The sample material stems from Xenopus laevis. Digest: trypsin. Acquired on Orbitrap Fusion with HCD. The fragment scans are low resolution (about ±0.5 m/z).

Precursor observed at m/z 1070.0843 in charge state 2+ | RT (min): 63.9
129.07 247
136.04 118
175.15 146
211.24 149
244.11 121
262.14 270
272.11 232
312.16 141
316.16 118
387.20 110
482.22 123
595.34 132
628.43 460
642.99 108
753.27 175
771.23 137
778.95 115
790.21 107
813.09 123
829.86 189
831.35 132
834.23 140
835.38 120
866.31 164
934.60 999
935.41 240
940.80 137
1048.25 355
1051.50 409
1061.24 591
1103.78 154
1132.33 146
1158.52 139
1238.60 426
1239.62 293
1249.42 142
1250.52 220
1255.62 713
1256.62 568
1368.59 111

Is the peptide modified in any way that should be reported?
No modifications to list.

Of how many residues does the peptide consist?
Number of residues: 20.

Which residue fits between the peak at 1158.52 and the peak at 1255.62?
The spacing comes out at 97.10. That corresponds to proline (P), residue mass 97.05.

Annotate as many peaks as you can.
y1 +R (175.15); y10 (1158.52); y11 +P (1255.62); y11++ (628.43); y12 +I (1368.59); y14++ +TS (778.95); y15++ +T (829.86); b5 (482.22); b8 +TTS (771.23); y11-NH3 (1238.60); b8-H2O (753.27); b9-H2O (866.31); a3 (244.11); y2 or b3 (272.11); y17++ or b18++ (934.60); p-H2O++ (1061.24); y11-NH3 isotope (1239.62); y11 isotope (1256.62)

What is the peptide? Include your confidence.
{"GTIPITTSIPPLMSSTNRPR": 0.99}

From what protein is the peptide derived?
Splicing factor 3B subunit 2 isoform X1 (sf3b2.S, A0A8J0V556), residues 97 to 116.

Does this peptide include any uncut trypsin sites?
No, none.